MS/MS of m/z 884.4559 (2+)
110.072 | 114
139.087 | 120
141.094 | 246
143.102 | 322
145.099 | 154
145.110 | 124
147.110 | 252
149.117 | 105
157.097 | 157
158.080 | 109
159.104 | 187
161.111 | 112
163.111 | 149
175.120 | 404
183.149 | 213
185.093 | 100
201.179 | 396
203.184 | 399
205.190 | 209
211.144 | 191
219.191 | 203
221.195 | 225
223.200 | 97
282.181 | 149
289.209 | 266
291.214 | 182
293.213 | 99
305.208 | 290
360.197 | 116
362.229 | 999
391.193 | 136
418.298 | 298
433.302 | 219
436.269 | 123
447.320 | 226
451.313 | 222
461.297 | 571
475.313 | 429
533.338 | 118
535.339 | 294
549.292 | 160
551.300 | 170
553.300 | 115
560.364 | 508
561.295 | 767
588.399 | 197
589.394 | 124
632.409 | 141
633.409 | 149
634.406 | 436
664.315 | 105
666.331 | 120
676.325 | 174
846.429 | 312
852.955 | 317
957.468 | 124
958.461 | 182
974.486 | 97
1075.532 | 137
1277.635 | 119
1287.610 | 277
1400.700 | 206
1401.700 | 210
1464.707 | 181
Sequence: [iTRAQ8plex]-GETTTQGLDGLSER
Assignment confidence: 99%
PTMs: an iTRAQ 8-plex tag on the N-terminus
Elemental formula: C65[13C]7H122N21[15N]O29
Calculated monoisotopic mass: 1766.8953 Da
Share of listed intensity explained: 22%
Cleavages seen: 9 of 13
Precursor neutral mass: 1766.897 Da
Order taken from the database: G7-L8, G10-L11, S12-E13
Explained peaks:
| m/z | ion |
|---|---|
| 175.120 | y(1) |
| 362.229 | b(1) |
| 391.193 | y(3) |
| 561.295 | y(5) |
| 676.325 | y(6) |
| 846.429 | y(8) |
| 957.468 | y(9)-NH3 |
| 974.486 | y(9) |
| 1075.532 | y(10) |
| 1277.635 | y(12) |

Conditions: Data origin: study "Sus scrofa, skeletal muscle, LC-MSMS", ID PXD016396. Species sampled: Sus scrofa domesticus. Conditions of this sample: run type: fraction series; strain: Duroc x Landrace x Large White crossbred; material: longissimus dorsi skeletal muscle; multiplexed diets: control (1.31% lysine), lysine deficiency (0.83% lysine), lysine rescue, pooled reference; fraction: 10. Digestion protease: trypsin. Which instrument and fragmentation? Orbitrap Fusion and HCD.